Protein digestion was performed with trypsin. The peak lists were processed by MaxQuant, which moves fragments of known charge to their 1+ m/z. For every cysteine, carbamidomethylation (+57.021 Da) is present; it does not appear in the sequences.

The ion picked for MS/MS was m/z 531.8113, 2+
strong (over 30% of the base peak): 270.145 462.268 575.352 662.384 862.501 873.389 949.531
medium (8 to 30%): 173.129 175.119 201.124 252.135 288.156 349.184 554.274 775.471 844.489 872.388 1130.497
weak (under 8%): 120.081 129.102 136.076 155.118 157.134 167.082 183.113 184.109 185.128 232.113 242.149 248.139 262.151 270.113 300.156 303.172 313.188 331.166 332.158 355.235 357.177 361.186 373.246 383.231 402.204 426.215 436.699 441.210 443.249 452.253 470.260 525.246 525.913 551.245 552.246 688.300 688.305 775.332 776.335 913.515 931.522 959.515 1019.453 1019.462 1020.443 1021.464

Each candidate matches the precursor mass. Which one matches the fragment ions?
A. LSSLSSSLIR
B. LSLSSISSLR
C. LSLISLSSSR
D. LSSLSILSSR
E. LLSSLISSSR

D: LSSLSILSSR. Matches (b and y ions) = 8 for A, 7 for B, 6 for C, 11 for D and 5 for E.

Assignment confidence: 99%
Fragment ions:
- 173.129: a2
- 175.119: y1
- 183.113: b2-H2O
- 201.124: b2
- 262.151: y2
- 270.145: b3-H2O
- 288.156: b3
- 332.158: y3-NH3
- 349.184: y3
- 383.231: b4-H2O
- 462.268: y4
- 470.260: b5-H2O
- 575.352: y5
- 662.384: y6
- 775.471: y7
- 844.489: y8-H2O
- 862.501: y8
- 931.522: y9-H2O
- 949.531: y9